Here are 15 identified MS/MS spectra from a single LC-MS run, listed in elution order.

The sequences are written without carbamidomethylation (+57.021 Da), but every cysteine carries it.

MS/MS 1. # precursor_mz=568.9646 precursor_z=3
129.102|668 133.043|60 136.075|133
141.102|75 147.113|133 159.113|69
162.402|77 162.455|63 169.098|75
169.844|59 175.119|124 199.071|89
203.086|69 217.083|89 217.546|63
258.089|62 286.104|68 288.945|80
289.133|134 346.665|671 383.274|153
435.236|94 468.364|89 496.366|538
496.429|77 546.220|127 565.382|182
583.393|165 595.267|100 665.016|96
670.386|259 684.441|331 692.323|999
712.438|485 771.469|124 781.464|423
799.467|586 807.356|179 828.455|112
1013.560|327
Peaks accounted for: 147.113 y1 +K, 435.236 y3 +CK, 595.267 y4 +C, 692.323 y5 +P, 346.665 y5++, 807.356 y6 +D, 383.274 b3 +RIL, 496.366 b4 +I, 583.393 b5 +S, 712.438 b6 +E, 799.467 b7 +S, 1013.560 b9 +VD, 129.102 y1-H2O, 565.382 b5-H2O, 781.464 b7-H2O, 468.364 a4, 684.441 a6, 771.469 a7, 199.071 int. SE-H2O, 217.083 int. SE, 258.089 int. PC, 289.133 int. CK, 546.220 int. PCCK, 133.043 C(cam) immonium
Plausible peptides:
#1 RILISESVDPCCKK - 99%
PTMs: only the fixed ones; Calculated mass: 1703.8699 Da; Explained intensity: 82%

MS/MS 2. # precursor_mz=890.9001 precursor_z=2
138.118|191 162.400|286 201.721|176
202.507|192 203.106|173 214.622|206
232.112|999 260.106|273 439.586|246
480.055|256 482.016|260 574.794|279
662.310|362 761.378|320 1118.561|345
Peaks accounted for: 662.310 y5, 761.378 y6 +V, 1118.561 y9 +TQK, 260.106 b2 +CV, 232.112 a2
Plausible peptides:
#1 CVCDGATQKVVCMPR - 90%
PTMs: only the fixed ones; Calculated mass: 1779.7889 Da; Explained intensity: 50%; Source protein: LOW QUALITY PROTEIN: IgGFc-binding protein (LOC106595311, A0ABM3ECM6)

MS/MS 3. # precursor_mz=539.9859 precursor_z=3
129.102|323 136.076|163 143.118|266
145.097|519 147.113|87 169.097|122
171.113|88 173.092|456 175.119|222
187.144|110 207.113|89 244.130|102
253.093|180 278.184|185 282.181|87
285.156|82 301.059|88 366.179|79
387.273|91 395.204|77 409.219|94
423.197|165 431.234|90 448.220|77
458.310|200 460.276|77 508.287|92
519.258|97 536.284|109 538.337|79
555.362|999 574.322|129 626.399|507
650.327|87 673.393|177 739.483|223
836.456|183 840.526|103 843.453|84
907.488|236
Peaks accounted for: 175.119 y1 +R, 387.273 y3 +LV, 458.310 y4 +A, 555.362 y5 +P, 278.184 y5++, 626.399 y6 +A, 739.483 y7 +I, 840.526 y8 +T, 171.113 b2 +AV, 423.197 b4 +DH, 536.284 b5 +I, 650.327 b6 +N, 538.337 y5-NH3, 431.234 b8-H2O++, 143.118 a2, 395.204 a4, 508.287 a5, 169.097 int. AP, 253.093 int. DH, 282.181 int. IAP, 366.179 int. DHI
Plausible peptides:
#1 AVDHINKTIAPALVR - 99%
PTMs: none; Calculated mass: 1616.9362 Da; Explained intensity: 56%

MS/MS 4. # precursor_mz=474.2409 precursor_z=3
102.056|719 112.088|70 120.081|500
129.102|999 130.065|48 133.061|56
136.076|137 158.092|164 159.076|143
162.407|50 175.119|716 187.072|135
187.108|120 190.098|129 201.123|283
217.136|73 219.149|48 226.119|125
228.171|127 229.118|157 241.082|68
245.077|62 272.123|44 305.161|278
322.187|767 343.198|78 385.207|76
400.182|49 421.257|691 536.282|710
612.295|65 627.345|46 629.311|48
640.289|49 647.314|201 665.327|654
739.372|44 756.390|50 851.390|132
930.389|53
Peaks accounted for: 175.119 y1 +R, 322.187 y2 +F, 421.257 y3 +V, 536.282 y4 +D, 665.327 y5 +E, 851.390 y7 +GE, 228.171 b2 +VK, 343.198 b3 +D, 627.345 b6 +LNG, 756.390 b7 +E, 158.092 y1-NH3, 305.161 y2-NH3, 647.314 y5-H2O, 159.076 int. GE-CO, 187.072 int. GE, 201.123 int. DL-CO, 229.118 int. DL, 245.077 int. ED, 400.182 int. DLNG, 102.056 E immonium, 112.088 R-NH3 immonium, 120.081 F immonium
Plausible peptides:
#1 VKDLNGEEDVFR - 98%
PTMs: none; Calculated mass: 1419.6994 Da; Explained intensity: 75%

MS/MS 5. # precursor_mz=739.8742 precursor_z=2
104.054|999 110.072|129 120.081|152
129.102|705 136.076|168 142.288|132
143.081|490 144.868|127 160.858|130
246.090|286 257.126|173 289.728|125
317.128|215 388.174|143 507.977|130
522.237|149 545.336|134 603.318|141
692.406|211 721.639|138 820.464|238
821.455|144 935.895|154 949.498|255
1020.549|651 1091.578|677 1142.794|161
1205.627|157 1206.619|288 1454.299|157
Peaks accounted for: 545.336 y4, 692.406 y5 +F, 820.464 y6 +Q, 949.498 y7 +E, 1020.549 y8 +A, 1091.578 y9 +A, 1205.627 y10 +N, 603.318 y10++, 143.081 b2 +AA, 129.102 y1-H2O, 246.090 int. MN, 317.128 int. AMN, 104.054 M immonium, 120.081 F immonium
Plausible peptides:
#1 AAMNAAEQFIREK - 99%
PTMs: none; Calculated mass: 1477.7347 Da; Explained intensity: 68%; Source protein: Gelsolin (LOC106584171, A0A1S3PAL0)

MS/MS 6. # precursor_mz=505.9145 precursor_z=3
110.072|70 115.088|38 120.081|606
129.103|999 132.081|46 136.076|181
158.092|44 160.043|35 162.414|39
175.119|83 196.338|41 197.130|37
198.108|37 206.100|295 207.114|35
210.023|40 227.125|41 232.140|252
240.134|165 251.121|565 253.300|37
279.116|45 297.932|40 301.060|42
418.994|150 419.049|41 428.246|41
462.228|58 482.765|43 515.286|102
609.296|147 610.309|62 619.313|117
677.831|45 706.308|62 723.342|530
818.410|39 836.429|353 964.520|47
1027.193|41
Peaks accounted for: 175.119 y1 +R, 232.140 y2 +G, 462.228 y4 +TE, 609.296 y5 +F, 723.342 y6 +N, 836.429 y7 +I, 964.520 y8 +K, 482.765 y8++, 619.313 y11++ +SGE, 279.116 b2 +MF, 158.092 y1-NH3, 706.308 y6-NH3, 818.410 y7-H2O, 610.309 y11-H2O++, 251.121 a2, 120.081 F immonium
Plausible peptides:
#1 MFSGEKINFTEGR - 99%
PTMs: none; Calculated mass: 1514.7188 Da; Explained intensity: 54%; Source protein: Glucose-6-phosphate isomerase (G6PI, C0H9M4)

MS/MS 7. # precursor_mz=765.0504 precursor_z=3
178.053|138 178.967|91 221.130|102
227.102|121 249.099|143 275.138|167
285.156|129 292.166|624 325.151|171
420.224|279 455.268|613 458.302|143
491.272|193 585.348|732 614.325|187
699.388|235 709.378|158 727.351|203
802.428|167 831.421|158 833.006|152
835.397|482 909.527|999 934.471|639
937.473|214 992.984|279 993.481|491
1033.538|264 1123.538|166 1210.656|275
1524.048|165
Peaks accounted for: 491.272 y4, 835.397 y7 +TNE, 934.471 y8 +V, 1033.538 y9 +V, 937.473 y18++, 292.166 b2 +YK, 420.224 b3 +Q, 1123.538 b11, 992.984 y19-NH3++, 275.138 b2-NH3, 285.156 int. GGVA, 993.481 y19-NH3++ 13C
Plausible peptides:
#1 YKQGGVASGFQHVVTNEMNVK - 90%
PTMs: none; Calculated mass: 2292.1321 Da; Explained intensity: 44%; Source protein: Gelsolin (LOC106584171, A0A1S3PAL0)
Another precursor seems to contribute: VAPEEHPVLLTEAPLNPKANR, 3+, precursor 765.75. Ions: 585.348 y5, 699.388 y6, 909.527 y8, 1210.656 y11

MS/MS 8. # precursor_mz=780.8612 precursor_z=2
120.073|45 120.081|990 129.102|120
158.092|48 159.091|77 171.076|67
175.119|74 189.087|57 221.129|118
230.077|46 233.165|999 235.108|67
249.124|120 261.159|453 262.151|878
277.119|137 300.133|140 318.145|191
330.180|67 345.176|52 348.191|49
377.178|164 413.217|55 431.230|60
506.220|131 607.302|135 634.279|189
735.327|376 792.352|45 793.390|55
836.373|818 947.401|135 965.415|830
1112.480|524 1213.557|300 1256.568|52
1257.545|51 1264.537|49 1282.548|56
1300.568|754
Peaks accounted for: 175.119 y1 +R, 262.151 y2 +S, 377.178 y3 +D, 506.220 y4 +E, 634.279 y5 +Q, 735.327 y6 +T, 836.373 y7 +T, 965.415 y8 +E, 1112.480 y9 +F, 1300.568 y11 +ST, 261.159 b2 +LF, 348.191 b3 +S, 158.092 y1-NH3, 947.401 y8-H2O, 330.180 b3-H2O, 431.230 b4-H2O, 1282.548 b11-NH3, 233.165 a2, 171.076 int. ST-H2O, 189.087 int. ST, 221.129 int. TF-CO, 235.108 int. FS, 249.124 int. TF, 277.119 int. FE, 120.081 F immonium
Plausible peptides:
#1 LFSTFETTQEDSR - 99%
PTMs: none; Calculated mass: 1559.7104 Da; Explained intensity: 85%; Source protein: Mucin-5AC (LOC106562293, A0ABM3CII3)

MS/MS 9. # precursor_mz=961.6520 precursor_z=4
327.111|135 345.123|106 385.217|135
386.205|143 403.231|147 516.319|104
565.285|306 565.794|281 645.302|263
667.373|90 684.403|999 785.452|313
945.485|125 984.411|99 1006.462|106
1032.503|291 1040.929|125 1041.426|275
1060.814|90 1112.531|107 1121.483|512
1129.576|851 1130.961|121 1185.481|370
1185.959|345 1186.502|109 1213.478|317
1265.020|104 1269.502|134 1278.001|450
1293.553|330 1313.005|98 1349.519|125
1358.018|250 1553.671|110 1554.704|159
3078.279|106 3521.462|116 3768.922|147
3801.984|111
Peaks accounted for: 403.231 y3 +QQK, 516.319 y4 +L, 684.403 y6 +PA, 785.452 y7 +T, 945.485 y8 +C, 1032.503 y9 +S, 1129.576 y10 +P, 565.285 y10++, 645.302 y11++ +C, 1006.462 b8, 1121.483 b9 +D, 1293.553 b11 +GD, 1040.929 b17++, 1213.478 b20++ +CQG, 1278.001 b21++ +E, 1358.018 b22++ +C, 385.217 y3-H2O, 386.205 y3-NH3, 667.373 y6-NH3, 1112.531 y10-NH3, 1269.502 b21-NH3++, 1349.519 b22-NH3++, 327.111 int. CPS-H2O, 345.123 int. CPS, 1041.426 b17++ 13C
Plausible peptides:
#1 FAQSWRTEDGDLFCHDDCQGECPSCTPALQQK - 90%
PTMs: only the fixed ones; Calculated mass: 3842.5818 Da; Explained intensity: 74%

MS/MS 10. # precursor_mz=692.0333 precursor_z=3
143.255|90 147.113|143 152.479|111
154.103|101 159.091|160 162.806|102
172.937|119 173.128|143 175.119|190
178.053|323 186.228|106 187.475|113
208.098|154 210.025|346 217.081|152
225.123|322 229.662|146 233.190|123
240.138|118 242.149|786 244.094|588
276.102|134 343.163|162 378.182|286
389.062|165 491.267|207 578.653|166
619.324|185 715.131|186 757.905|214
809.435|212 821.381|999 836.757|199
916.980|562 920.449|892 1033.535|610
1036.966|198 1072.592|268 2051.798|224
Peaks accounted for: 147.113 y1 +K, 378.182 y3 +CA, 491.267 y4 +L, 619.324 y5 +Q, 821.381 y7 +SD, 920.449 y8 +V, 1033.535 y9 +I, 916.980 y16++, 242.149 b2 +LQ, 225.123 b2-NH3, 217.081 int. SE, 244.094 int. NE, 343.163 int. EVN
Plausible peptides:
#1 LQSEVNELKIVSDQLCAK - 90%
PTMs: only the fixed ones; Calculated mass: 2073.0776 Da; Explained intensity: 57%

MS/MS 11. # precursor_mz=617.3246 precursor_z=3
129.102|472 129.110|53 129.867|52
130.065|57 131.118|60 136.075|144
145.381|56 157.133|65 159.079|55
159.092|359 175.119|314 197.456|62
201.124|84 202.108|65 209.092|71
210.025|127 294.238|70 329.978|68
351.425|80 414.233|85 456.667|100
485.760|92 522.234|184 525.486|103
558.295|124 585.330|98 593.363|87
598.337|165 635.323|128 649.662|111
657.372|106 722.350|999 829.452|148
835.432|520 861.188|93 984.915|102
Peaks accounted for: 175.119 y1 +R, 522.234 y4 +MSE, 635.323 y5 +I, 722.350 y6 +S, 835.432 y7 +I, 558.295 b5, 657.372 b6 +V, 829.452 b8 +AT, 201.124 int. IS, 159.092 W immonium
Plausible peptides:
#1 RKGTDVATWISIMSER - 99%
PTMs: none; Calculated mass: 1848.9516 Da; Explained intensity: 53%; Source protein: Annexin (LOC106561857, A0ABM3CDB3)

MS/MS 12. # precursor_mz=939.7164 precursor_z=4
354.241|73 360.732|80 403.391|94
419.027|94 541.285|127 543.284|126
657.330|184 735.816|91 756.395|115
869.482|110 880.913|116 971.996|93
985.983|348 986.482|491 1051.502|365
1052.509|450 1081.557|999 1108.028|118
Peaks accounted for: 543.284 y5, 657.330 y6 +N, 756.395 y7 +V, 869.482 y8 +L, 1081.557 y10 +PD, 541.285 y10++, 880.913 b16++, 985.983 b18++ +PI, 1051.502 b19++ +M, 1108.028 b20++ +I, 986.482 b18++ 13C
Plausible peptides:
#1 FVADVQISHGFMHAGYPIMIQSSSAPDLVNPEAAR - 90%
PTMs: none; Calculated mass: 3754.8236 Da; Explained intensity: 76%

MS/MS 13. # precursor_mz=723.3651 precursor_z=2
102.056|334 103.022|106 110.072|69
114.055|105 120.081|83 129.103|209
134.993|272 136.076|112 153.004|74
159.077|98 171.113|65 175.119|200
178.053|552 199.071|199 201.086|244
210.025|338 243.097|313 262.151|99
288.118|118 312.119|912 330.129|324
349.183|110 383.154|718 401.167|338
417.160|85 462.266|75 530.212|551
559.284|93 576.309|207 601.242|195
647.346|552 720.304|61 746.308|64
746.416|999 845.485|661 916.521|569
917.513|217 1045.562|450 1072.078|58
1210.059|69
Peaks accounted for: 175.119 y1 +R, 262.151 y2 +S, 349.183 y3 +S, 462.266 y4 +L, 576.309 y5 +N, 647.346 y6 +A, 746.416 y7 +V, 845.485 y8 +V, 916.521 y9 +A, 1045.562 y10 +E, 114.055 b1 +(ac)-A, 243.097 b2 +E, 330.129 b3 +S, 401.167 b4 +A, 530.212 b5 +E, 601.242 b6 +A, 559.284 y5-NH3, 312.119 b3-H2O, 383.154 b4-H2O, 159.077 int. SA, 171.113 int. AV, 201.086 int. AE, 288.118 int. ESA, 417.160 int. ESAE, 102.056 E immonium
Plausible peptides:
#1 (ac)-AESAEAVVANLSSR - 99%
PTMs: acetylation on the N-terminus; Calculated mass: 1444.7158 Da; Explained intensity: 77%; Source protein: Cytolysin RTX-A-like (LOC106607311, A0A1S3S5L1)

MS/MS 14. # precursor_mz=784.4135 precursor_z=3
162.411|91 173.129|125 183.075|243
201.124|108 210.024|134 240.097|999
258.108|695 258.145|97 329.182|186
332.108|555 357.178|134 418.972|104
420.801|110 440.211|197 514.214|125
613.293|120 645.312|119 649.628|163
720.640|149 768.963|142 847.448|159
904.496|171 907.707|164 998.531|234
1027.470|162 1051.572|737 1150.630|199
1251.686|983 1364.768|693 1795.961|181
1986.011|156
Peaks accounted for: 904.496 y7, 1051.572 y8 +F, 1150.630 y9 +V, 1251.686 y10 +T, 1364.768 y11 +I, 847.448 y14++ +DDV, 258.108 b3 +(ac)-ASG, 357.178 b4 +V, 183.075 b2-H2O, 240.097 b3-H2O, 440.211 b5-H2O, 329.182 a4, 173.129 int. VT-CO, 201.124 int. VT, 258.145 int. GVT, 332.108 int. TDD
Plausible peptides:
#1 (ac)-ASGVTVTDDVITVFNEMKVRK - 90%
PTMs: acetylation on the N-terminus; Calculated mass: 2350.2202 Da; Explained intensity: 74%; Source protein: Cofilin-2 (cof2, M4V3K3)

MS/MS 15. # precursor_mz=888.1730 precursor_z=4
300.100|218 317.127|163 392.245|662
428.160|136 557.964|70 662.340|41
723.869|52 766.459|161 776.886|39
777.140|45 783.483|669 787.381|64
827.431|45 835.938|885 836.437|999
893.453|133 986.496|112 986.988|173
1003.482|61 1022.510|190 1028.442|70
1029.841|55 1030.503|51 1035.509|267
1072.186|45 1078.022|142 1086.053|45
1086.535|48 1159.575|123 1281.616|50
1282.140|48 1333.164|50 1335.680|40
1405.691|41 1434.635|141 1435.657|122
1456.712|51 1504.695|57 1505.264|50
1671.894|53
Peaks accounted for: 783.483 y6, 392.245 y6++, 835.938 y13++, 893.453 y14++ +D, 986.496 y15++ +W, 1086.053 y17++ +QA, 1159.575 y18++ +F, 1035.509 y25+++, 317.127 b3 +QGM, 766.459 y6-NH3, 827.431 y13-NH3++, 300.100 b3-NH3, 428.160 b4-H2O, 1028.442 b10-H2O, 836.437 y13++ 13C
Plausible peptides:
#1 QGMEPPTFTGWFQAWDPKMWETDPLERIR - 90%
PTMs: none; Calculated mass: 3548.6646 Da; Explained intensity: 72%; Source protein: Gelsolin (LOC106584171, A0A1S3PAL0)

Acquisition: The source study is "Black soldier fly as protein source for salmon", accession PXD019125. Species of origin: Salmo salar. The study tested how diets with graded levels of black soldier fly larvae meal or paste, replacing part of the protein of a fishmeal and plant protein control diet, affect gut health, immune response and the skin mucus proteome of pre-smolt Atlantic salmon. Seven diets (two controls, three larvae meal levels, two larvae paste levels) were fed to triplicate tanks for seven weeks, and skin mucus from three fish per diet was analysed by label-free proteomics. Conditions of this sample: material: skin mucus; time: 7 weeks of feeding. Protease: trypsin. Run on Q Exactive, fragmented with HCD.